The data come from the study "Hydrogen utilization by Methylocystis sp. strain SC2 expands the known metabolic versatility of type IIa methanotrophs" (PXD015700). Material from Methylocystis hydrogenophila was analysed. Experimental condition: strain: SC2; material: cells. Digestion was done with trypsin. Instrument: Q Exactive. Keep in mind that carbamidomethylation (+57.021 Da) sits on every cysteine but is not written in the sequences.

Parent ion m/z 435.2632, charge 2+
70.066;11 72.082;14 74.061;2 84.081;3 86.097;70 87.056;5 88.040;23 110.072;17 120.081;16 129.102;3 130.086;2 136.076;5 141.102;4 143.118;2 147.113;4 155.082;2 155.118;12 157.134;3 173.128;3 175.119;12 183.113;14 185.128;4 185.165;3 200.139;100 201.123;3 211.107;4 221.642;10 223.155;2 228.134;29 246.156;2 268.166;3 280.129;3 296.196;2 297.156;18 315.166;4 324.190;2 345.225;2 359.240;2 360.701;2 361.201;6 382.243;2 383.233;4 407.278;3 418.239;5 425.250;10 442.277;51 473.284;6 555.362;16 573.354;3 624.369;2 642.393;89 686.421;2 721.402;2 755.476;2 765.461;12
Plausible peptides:
  NLSLPGLR (99%)
Mods: none | Formula: C38H68N12O11 | Calculated mass: 868.5131 Da | Error: -1.4 ppm | Share of listed intensity explained: 72% | Cleavages seen: 6 of 7 | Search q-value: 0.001
Labelled peaks:
imm(P) 70.066
imm(L/I) 86.097
a1 87.056
internal PG 155.082
internal LS-CO 173.128
y1 175.119
internal LS-H2O 183.113
a2 200.139
internal LS 201.123
b2-NH3 211.107
y4(2+) 221.642
b2 228.134
internal LPG 268.166
b3-H2O 297.156
b3 315.166
y3 345.225
y4-NH3 425.250
y4 442.277
y5 555.362
y6 642.393
y7 755.476